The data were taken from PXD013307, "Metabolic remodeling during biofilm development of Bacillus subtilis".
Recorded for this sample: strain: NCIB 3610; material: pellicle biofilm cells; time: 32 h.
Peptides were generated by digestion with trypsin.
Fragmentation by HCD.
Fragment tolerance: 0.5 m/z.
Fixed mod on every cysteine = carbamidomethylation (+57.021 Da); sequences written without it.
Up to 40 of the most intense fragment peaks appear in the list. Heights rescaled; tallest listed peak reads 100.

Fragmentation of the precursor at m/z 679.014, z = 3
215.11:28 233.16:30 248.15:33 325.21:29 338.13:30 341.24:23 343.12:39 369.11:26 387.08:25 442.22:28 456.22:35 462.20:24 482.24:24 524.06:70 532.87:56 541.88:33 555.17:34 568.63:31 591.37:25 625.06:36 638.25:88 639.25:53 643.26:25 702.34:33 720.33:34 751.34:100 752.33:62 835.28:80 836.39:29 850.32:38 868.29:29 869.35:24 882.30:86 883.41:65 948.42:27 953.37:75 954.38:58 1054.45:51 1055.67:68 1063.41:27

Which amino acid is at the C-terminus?
The residue is arginine (R).

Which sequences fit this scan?
1. EAWKQPGALTAMLNWYR: 0.99

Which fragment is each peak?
{"751.34": "y5", "638.25": "y4", "882.30": "y6", "953.37": "y7", "752.33": "y5 iso1", "954.38": "y7 iso1", "1054.45": "y8", "541.88": "b10^2+", "338.13": "y2", "868.29": "b8", "442.22": "y6^2+", "369.11": "b3-H2O", "643.26": "b5", "387.08": "b3", "482.24": "b9-H2O^2+"}